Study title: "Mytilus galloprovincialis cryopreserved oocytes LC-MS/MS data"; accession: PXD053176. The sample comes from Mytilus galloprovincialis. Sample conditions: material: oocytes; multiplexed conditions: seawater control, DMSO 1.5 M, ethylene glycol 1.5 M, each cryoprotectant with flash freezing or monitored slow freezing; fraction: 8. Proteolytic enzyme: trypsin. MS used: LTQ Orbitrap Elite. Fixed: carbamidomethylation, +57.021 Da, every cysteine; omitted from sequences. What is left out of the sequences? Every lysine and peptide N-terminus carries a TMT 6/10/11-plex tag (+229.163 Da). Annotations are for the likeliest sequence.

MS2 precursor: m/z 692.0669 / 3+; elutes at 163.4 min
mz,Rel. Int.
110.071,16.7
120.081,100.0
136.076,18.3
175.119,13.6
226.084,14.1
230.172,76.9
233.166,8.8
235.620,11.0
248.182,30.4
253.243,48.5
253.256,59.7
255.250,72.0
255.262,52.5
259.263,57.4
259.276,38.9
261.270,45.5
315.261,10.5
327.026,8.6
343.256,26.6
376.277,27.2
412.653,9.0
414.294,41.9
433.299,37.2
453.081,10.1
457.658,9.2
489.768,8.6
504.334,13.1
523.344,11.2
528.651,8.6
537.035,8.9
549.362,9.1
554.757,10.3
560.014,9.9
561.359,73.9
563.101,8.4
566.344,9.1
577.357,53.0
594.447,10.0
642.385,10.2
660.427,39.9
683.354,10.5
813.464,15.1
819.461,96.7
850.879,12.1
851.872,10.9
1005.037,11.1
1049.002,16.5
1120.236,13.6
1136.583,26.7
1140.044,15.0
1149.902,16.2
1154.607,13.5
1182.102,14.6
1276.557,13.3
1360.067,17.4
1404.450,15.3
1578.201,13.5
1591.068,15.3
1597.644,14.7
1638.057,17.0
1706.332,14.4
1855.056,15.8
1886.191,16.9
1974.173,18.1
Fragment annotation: y1 +K 376.277 | y2 +G 433.299 | y3 +A 504.334 | y4 +G 561.359 | y5 +V 660.427 | b1 +I 343.256 | b2 +A 414.294 | b3 +Y 577.357 | b5 +NQ 819.461 | b8 +FST 1154.607 | a1 315.261 | a3 549.362 | imm F 120.081 | imm Y 136.076 | intact tag 230.172
Proposed peptide: IAYNQFSTFIVGAGK - 99%
Formula: C92[13C]8H154N20[15N]2O25
Precursor error: +6.0 ppm
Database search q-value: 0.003
Source protein: Peroxisomal multifunctional enzyme type 2 (MGAL_10B024221, A0A8B6HP91)
Residues: 445-459
Order not fixed by the main ion series: N4-Q5, F6-T8, F9-I10